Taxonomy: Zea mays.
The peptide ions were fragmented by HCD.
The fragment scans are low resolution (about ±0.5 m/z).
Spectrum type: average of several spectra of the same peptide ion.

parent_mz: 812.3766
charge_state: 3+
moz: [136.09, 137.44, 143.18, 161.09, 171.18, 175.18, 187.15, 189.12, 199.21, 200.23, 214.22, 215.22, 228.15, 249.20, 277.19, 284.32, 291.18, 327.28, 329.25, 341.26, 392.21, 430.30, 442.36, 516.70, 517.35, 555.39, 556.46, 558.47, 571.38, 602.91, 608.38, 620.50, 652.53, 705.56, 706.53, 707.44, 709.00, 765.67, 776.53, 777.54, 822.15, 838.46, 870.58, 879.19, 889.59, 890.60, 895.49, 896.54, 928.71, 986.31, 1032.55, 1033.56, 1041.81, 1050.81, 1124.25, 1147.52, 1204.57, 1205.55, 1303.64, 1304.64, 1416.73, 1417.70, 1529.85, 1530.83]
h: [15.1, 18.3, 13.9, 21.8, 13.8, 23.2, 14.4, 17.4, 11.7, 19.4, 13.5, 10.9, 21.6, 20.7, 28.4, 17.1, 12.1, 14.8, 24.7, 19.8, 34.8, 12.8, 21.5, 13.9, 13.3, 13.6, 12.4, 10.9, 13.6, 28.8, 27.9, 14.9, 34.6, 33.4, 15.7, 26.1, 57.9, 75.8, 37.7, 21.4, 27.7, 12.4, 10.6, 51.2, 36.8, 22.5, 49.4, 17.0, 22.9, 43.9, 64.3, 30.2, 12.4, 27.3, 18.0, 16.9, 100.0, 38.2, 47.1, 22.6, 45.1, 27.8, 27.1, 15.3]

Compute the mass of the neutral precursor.
2434.108 Da. Working: subtract the proton mass 1.00728 from the m/z, then multiply by 3.

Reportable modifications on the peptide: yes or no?
Affirmative: carbamidomethylation on C20.

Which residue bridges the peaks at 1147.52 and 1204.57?
The two peaks differ by 57.05; this matches glycine (G), residue mass 57.02.

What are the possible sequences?
* GMFEDVNIILVGDHGMVGTC[Carbamidomethyl]DR - secure

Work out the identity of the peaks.
a(2)	161.09
b(2)-H2O	171.18
y(1)	175.18
b(2)	189.12
y(11)++	602.91
y(5)	608.38
y(12)++	652.53
y(6)	707.44
y(13)++	709.00
y(14)++	765.67
y(15)++	822.15
y(7)	838.46
y(16)++	879.19
y(8)	895.49
y(8) iso1	896.54
y(17)++	928.71
y(18)++	986.31
y(9)	1032.55
y(9) iso1	1033.56
y(19)-H2O++	1041.81
y(19)++	1050.81
y(20)++	1124.25
y(10)	1147.52
y(11)	1204.57
y(11) iso1	1205.55
y(12)	1303.64
y(12) iso1	1304.64
y(13)	1416.73
y(13) iso1	1417.70
y(14)	1529.85
y(14) iso1	1530.83

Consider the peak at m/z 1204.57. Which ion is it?
m/z 1204.57 represents y(11), namely the last 11 residues (GDHGMVGTCDR), charge 1+.

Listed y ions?
y1, y5, y6, y7, y8, y9, y10, y11, y12, y13, y14, y15, y16, y17, y18, y19 and y20.

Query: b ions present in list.
b2.